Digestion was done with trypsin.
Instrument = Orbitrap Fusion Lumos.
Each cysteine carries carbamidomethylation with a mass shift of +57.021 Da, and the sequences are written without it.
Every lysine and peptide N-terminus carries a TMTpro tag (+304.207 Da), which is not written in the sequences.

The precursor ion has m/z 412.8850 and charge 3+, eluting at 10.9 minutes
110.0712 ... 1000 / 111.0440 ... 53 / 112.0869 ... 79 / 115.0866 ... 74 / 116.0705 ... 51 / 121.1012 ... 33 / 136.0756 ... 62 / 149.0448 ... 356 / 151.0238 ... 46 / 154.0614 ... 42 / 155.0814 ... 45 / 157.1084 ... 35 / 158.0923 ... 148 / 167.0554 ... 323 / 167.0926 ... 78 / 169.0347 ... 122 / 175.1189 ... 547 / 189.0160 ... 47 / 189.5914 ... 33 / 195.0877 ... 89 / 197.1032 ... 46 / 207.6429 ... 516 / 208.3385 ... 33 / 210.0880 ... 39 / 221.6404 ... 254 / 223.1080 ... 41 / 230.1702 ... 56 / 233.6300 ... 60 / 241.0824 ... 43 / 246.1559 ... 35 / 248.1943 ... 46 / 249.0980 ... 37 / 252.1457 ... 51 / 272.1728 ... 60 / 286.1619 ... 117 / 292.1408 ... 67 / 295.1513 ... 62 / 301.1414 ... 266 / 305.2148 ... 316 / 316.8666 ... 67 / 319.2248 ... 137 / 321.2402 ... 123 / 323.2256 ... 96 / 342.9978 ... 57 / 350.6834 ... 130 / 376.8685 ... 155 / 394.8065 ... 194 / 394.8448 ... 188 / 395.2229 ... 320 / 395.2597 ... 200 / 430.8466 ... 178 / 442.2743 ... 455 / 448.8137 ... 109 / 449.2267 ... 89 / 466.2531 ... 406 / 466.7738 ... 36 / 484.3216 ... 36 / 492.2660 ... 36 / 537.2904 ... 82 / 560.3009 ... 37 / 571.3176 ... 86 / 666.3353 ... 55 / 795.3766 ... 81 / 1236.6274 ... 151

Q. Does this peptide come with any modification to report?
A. Modifications to report: none.

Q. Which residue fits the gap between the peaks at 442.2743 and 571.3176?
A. The gap equals 129.0433 and corresponds to glutamate (E), which has a residue mass of 129.0426.

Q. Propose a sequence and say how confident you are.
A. HEEAPGHR
Est. probability: 0.98

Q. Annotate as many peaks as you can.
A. 175.1189 y1, 466.2531 y4, 233.6300 y4^2, 537.2904 y5, 666.3353 y6, 795.3766 y7, 442.2743 b1, 221.6404 b1^2, 571.3176 b2, 286.1619 b2^2, 350.6834 b3^2, 157.1084 y1-H2O, 158.0923 y1-NH3, 295.1513 y2-NH3, 449.2267 y4-NH3, 155.0814 internal-PG, 167.0926 internal-GH-CO, 195.0877 internal-GH, 292.1408 internal-PGH, 110.0712 imm. H, 112.0869 imm. R-NH3, 305.2148 tag ion

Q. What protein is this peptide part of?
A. Cysteine and glycine-rich protein 1 (Csrp1, P97315), residues 92 to 99.

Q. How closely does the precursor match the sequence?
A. Error in ppm: 0.0 (calculated m/z 412.8850).

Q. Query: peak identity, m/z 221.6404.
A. The peak at m/z 221.6404 is b1^2: the first residue (H), charge 2+.

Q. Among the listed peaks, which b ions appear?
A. b1, b2 and b3.